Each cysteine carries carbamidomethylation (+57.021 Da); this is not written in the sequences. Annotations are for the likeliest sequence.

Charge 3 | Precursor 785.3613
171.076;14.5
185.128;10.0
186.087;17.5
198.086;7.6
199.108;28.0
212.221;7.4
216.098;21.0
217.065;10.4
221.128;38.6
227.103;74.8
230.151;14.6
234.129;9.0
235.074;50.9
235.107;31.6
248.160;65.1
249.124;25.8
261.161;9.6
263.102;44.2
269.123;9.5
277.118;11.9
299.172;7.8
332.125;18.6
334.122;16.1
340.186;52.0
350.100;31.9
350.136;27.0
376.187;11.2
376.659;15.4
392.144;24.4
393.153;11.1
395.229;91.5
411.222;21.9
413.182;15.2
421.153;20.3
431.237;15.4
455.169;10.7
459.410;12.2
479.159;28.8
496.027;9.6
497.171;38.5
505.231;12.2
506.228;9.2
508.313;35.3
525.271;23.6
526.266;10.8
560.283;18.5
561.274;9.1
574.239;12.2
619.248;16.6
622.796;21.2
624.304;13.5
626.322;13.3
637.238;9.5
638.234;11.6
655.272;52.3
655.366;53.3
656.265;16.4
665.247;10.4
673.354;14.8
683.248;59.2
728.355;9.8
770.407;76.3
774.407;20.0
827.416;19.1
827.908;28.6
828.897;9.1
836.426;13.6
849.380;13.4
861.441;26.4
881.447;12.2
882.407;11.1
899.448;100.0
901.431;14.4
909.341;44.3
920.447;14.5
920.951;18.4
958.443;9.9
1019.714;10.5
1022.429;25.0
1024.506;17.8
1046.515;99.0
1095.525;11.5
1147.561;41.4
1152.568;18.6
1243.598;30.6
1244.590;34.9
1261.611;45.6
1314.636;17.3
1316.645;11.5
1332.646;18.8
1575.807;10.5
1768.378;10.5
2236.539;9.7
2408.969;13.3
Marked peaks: 185.128 (internal LA), 186.087 (internal AN), 198.086 (internal NT-H2O), 199.108 (internal PE-CO), 216.098 (internal NT), 217.065 (internal SM[Oxidation]-H2O), 221.128 (internal TF-CO), 227.103 (internal PE), 230.151 (y2-H2O), 235.074 (internal SM[Oxidation]), 235.107 (a2), 248.160 (y2), 249.124 (internal TF), 261.161 (internal FL), 263.102 (b2), 277.118 (internal FE), 299.172 (internal LAN), 332.125 (b3-H2O), 334.122 (internal M[Oxidation]W), 340.186 (internal PEL), 350.100 (internal DSM[Oxidation]), 350.136 (b3), 376.187 (internal DFL), 392.144 (internal FED), 393.153 (internal FED M+1), 395.229 (y3), 411.222 (internal PELA), 413.182 (internal WPE), 421.153 (internal SM[Oxidation]W), 479.159 (b4-H2O), 497.171 (b4), 505.231 (internal EDFL), 508.313 (y4), 525.271 (internal PELAN), 526.266 (internal WPEL), 619.248 (b5-CH4SO), 622.796 (y10-NH3^2), 626.322 (internal PELANT), 665.247 (b5-H2O), 683.248 (b5), 770.407 (y6), 827.416 (y14-H2O^2), 827.908 (y14-NH3^2), 836.426 (y14^2), 881.447 (y7-H2O), 899.448 (y7), 909.341 (b7), 920.447 (y15-H2O^2), 920.951 (y15-NH3^2), 958.443 (b8-CH4SO), 1022.429 (b8), 1046.515 (y8), 1147.561 (y9), 1243.598 (y10-H2O), 1244.590 (y10-NH3), 1261.611 (y10), 1314.636 (y11-H2O), 1332.646 (y11)
Proposed peptide: FDSM[Oxidation]WPELANTFEDFLFTK, probability 99%
Explained intensity: 76%
Protein's organism: Homo sapiens
Observed mass: 2353.062 Da
Stretches of unproven order: F1-D2, P6-E7, D14-F15, T18-K19

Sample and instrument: The sample was taken from Homo sapiens. Exosome lysates or anti-FLAG immunoprecipitates separated by SDS-PAGE, Coomassie-stained, gel slices in-gel trypsin digested; nano C18 reverse-phase 120 min gradient on Q Exactive Plus, top-15 HCD data-dependent acquisition.